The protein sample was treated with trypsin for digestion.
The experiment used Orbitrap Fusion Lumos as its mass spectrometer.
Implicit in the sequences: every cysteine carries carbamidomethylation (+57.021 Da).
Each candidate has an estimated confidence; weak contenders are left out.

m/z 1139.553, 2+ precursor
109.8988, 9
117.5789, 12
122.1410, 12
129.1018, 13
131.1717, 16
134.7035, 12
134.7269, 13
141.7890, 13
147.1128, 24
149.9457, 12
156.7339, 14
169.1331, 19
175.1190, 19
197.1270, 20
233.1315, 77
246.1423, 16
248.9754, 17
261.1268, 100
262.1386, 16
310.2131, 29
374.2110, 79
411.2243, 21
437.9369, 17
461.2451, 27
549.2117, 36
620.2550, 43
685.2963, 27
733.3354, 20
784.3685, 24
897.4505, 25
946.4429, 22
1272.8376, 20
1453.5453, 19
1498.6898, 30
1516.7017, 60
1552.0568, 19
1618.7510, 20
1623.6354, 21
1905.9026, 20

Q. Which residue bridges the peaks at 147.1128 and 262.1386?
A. It works out to 115.0258, which fits aspartate (D) (residue mass 115.0269).

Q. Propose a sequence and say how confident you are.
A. M[Oxidation]ILSSLTPAELCNVIAN[Deamidated]GDDK
Estimated probability: 85%

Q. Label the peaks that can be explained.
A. y1-18 129.10, y1 147.11, b2-64 197.13, a2 233.13, b2 261.13, y2 262.14, b3-64 310.21, b3 374.21, PAEL internal 411.22, b4 461.25, y5 549.21, y6 620.26, PAELCN internal 685.30, y7 733.34, y9 946.44, y14-18 1498.69, y14 1516.70